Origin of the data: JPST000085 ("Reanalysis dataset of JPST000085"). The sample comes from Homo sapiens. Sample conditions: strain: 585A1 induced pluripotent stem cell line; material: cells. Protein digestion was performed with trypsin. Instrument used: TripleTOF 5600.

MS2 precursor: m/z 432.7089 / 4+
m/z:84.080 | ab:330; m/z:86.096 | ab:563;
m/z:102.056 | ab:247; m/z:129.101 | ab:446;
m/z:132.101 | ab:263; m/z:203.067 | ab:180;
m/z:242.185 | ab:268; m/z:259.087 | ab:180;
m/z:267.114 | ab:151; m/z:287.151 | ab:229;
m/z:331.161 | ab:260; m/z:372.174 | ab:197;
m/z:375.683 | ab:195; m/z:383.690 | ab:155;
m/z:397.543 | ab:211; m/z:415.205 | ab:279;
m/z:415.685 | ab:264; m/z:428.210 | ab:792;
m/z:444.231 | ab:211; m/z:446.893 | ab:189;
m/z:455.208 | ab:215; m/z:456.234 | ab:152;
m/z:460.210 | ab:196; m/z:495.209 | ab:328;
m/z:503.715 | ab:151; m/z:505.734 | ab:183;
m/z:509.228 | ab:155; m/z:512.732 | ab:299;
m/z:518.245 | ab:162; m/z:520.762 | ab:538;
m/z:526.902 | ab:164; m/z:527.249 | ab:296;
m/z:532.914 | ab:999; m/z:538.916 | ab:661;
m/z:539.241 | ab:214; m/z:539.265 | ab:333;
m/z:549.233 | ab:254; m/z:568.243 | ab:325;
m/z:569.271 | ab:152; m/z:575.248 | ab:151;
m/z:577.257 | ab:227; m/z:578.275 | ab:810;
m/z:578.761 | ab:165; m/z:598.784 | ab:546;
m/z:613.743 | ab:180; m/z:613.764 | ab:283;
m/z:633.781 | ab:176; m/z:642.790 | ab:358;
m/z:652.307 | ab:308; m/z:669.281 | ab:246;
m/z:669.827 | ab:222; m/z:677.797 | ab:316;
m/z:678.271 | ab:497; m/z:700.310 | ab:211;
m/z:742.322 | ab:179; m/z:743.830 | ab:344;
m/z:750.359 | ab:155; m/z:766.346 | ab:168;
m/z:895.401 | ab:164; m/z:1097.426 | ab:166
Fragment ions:
132.101	y1 +L
527.249	y4 +HEE
456.234	y7(2+) +ERV
520.762	y8(2+) +E
578.275	y9(2+) +D
642.790	y10(2+) +E
700.310	y11(2+) +D
743.830	y12(2+) +S
538.916	y13(3+) +K
242.185	b2 +LK
287.151	b5(2+) +SDE
669.827	b11(2+)
446.893	b11(3+)
532.914	b13(3+) +EE
372.174	y3-18
509.228	y4-18
569.271	y9-18(2+)
633.781	y10-18(2+)
428.210	precursor-18(4+)
203.067	int. SD
331.161	int. KSD
460.210	int. KSDE
84.080	imm K-17
86.096	imm L/I
102.056	imm E
Interpretation: LKSDEDEERVHEEL (99%)
Modifications: none; Precursor mass error: +3.2 ppm; Bond coverage: 10 of 13; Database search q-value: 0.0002; Order taken from the database: E8-V10